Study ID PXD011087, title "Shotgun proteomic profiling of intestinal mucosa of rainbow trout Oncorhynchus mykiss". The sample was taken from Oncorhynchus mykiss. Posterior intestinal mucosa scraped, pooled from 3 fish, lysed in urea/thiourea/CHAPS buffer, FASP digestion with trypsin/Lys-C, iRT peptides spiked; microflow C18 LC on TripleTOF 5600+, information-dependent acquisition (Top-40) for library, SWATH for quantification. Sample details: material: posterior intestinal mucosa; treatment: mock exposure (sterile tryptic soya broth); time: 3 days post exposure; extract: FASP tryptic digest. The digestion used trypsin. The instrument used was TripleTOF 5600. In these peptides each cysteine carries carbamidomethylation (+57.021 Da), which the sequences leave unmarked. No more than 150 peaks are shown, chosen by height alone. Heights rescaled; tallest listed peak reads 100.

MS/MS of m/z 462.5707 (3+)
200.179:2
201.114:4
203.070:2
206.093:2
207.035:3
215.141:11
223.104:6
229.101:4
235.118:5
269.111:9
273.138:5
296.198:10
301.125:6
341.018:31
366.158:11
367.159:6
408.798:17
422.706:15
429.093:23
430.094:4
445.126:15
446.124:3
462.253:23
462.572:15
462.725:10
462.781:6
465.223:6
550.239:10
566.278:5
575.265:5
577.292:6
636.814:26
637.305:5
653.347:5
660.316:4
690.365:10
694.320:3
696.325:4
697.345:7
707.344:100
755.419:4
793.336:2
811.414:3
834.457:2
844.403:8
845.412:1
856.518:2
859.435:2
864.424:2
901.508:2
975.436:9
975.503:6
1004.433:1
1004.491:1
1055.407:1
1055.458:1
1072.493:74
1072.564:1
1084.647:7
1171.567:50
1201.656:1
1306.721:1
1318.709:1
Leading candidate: ITVPMHPSQYGR - almost certain, 99%
Modified residues: none | Chemical formula: C61H96N18O17S | Calculated monoisotopic mass: 1384.6922 Da | Precursor error: -1.4 ppm | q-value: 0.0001 | Measured neutral mass: 1384.690 Da | Residues the ladder does not order: P7-R12
Peak assignments:
| m/z | ion |
|---|---|
| 215.14 | b2 |
| 229.10 | internal-PM |
| 235.12 | internal-HP |
| 296.20 | b3-H2O |
| 366.16 | internal-PMH |
| 422.71 | y7(2+) |
| 462.57 | precursor(3+) |
| 550.24 | internal-PMHPS |
| 577.29 | y10-H2O(2+) |
| 636.81 | y11(2+) |
| 707.34 | y6 |
| 844.40 | y7 |
| 845.41 | y7 isotope |
| 975.44 | y8 |
| 1055.46 | y9-NH3 |
| 1072.49 | y9 |
| 1171.57 | y10 |